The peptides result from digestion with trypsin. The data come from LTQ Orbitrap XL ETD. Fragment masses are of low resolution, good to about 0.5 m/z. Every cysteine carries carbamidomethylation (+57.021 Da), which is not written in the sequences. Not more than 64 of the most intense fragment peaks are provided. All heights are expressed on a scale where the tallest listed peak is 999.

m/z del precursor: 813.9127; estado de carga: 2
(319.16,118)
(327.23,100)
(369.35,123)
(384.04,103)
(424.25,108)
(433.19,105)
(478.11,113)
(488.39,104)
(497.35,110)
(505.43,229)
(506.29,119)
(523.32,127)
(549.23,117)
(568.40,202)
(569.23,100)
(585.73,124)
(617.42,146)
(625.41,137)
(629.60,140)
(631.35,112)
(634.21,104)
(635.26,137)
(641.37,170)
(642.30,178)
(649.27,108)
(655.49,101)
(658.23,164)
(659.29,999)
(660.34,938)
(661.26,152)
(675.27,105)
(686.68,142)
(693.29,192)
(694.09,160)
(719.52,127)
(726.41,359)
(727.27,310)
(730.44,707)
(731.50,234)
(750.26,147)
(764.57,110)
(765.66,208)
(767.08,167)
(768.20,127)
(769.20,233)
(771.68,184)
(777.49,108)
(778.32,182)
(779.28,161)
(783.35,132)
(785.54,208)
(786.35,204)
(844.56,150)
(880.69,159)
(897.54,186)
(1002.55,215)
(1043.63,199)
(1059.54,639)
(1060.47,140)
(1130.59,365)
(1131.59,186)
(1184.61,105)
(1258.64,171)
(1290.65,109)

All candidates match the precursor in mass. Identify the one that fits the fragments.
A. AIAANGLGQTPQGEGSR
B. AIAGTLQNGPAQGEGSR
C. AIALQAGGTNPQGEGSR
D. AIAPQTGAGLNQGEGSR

C.

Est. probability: 0.99
Explained peaks:
319.16 → y(3)
505.43 → y(5)
730.44 → y(7)
844.56 → y(8)
1002.55 → y(10)
1059.54 → y(11)
1130.59 → y(12)
1258.64 → y(13)
369.35 → b(4)
497.35 → b(5)
568.40 → b(6)
625.41 → b(7)
897.54 → b(10)
1290.65 → b(14)-H2O
569.23 → b(6) iso1
731.50 → y(7) iso1
1060.47 → y(11) iso1
1131.59 → y(12) iso1